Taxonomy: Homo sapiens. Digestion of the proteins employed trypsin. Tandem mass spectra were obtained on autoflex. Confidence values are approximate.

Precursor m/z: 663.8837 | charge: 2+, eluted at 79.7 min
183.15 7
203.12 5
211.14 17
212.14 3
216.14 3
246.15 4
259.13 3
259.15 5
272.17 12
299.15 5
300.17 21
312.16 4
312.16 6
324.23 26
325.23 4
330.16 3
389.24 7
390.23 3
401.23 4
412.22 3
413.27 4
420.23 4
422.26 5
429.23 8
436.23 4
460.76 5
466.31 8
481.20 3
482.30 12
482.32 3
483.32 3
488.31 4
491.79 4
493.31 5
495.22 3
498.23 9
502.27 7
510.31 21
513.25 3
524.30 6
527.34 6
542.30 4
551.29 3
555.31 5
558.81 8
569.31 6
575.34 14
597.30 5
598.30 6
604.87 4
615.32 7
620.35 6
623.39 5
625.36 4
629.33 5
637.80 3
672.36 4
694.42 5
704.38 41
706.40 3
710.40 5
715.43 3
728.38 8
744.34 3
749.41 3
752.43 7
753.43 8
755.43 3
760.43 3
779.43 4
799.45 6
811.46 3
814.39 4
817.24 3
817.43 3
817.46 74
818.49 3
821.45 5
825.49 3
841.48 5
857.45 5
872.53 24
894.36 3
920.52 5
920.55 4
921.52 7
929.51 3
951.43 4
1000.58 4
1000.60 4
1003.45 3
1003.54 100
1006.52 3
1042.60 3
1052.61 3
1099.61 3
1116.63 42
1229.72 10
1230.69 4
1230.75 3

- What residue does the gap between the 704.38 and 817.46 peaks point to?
  Delta = 113.08; match: leucine or isoleucine (L/I) (residue mass 113.08).

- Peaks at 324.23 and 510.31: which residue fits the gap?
  The residue mass of tryptophan (W) is 186.08, which matches the gap of 186.08.

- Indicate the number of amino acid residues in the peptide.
  11 amino acid residues.

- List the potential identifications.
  {"PLIWIESVIEK": "very high, 99%"}

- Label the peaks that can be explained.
  183.15 (a2); 211.14 (b2); 259.13 (y2-NH3); 272.17 (int. IW-CO); 300.17 (int. IW); 312.16 (int. IES-H2O); 324.23 (b3); 330.16 (int. IES); 389.24 (y3); 429.23 (int. IESV); 488.31 (y4); 502.27 (y8++); 510.31 (b4); 575.34 (y5); 623.39 (b5); 704.38 (y6); 752.43 (b6); 799.45 (y7-H2O); 817.46 (y7); 821.45 (b7-H2O); 920.52 (b8-H2O); 1003.54 (y8); 1099.61 (y9-NH3); 1116.63 (y9); 1229.72 (y10)

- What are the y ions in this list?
  y3, y4, y5, y6, y7, y8, y9 and y10.

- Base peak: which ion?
  The peak at m/z 1003.54 is assigned to y8, which represents the last 8 residues (WIESVIEK), charge 1+.

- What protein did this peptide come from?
  AP-1 complex subunit mu-2 (AP1M2, Q9Y6Q5), residues 275 to 285 (not unique: other genes encoding it, 1).

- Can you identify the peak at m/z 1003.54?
  The signal at m/z 1003.54 is annotated y8: the last 8 residues (WIESVIEK), charge 1+.